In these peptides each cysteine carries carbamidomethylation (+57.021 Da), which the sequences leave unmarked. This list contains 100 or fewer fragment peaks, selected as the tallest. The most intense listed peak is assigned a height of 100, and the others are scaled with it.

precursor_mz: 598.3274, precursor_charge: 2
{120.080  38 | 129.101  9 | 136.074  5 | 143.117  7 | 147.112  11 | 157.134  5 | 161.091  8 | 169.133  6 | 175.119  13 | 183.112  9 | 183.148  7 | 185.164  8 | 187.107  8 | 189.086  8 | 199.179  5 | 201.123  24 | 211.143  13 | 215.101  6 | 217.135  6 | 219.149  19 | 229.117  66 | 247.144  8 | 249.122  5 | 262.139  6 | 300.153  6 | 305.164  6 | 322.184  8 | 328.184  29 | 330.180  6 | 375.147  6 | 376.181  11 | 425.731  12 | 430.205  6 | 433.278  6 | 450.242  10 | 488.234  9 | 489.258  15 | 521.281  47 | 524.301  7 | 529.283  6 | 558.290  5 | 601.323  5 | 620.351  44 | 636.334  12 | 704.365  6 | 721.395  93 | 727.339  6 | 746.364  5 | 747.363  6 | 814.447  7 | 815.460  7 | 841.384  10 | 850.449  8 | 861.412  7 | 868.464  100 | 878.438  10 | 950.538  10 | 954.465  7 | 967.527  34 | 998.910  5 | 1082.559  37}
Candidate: IDVFTVAQFR (almost certain, 99%)
PTMs: none; Molecular formula: C56H86N14O15; Monoisotopic mass: 1194.6397 Da; Share of listed intensity explained: 68%; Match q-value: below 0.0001; Protein match: Serine/threonine-protein phosphatase 2A regulatory subunit rsa-1 (rsa-1, O02217); Position in protein: 231-240; Neutral mass: 1194.640 Da; Order not shown by the fragments: none
Fragment assignments:
  175.119 y1
  322.184 y2
  450.242 y3
  521.281 y4
  620.351 y5
  721.395 y6
  868.464 y7
  967.527 y8
  1082.559 y9
  229.117 b2
  328.184 b3
  305.164 y2-17
  704.365 y6-17
  850.449 y7-18
  425.731 y7-18(2+)
  558.290 b5-18
  201.123 a2
  187.107 internal-DV-28
  215.101 internal-DV
  219.149 internal-VF-28
  247.144 internal-VF
  249.122 internal-FT
  120.080 imm F

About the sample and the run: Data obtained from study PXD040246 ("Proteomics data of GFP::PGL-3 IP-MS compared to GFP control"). The specimen is from Caenorhabditis elegans. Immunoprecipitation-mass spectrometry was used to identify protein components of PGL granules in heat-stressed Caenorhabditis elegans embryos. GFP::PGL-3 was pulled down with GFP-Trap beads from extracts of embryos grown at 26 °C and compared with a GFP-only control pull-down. Sample details: material: embryos; treatment: heat stress (26 °C); extract: GFP-Trap immunoprecipitation. Peptides were produced with trypsin as the protease. Mass spectrometer Orbitrap Exploris 480, fragmentation HCD.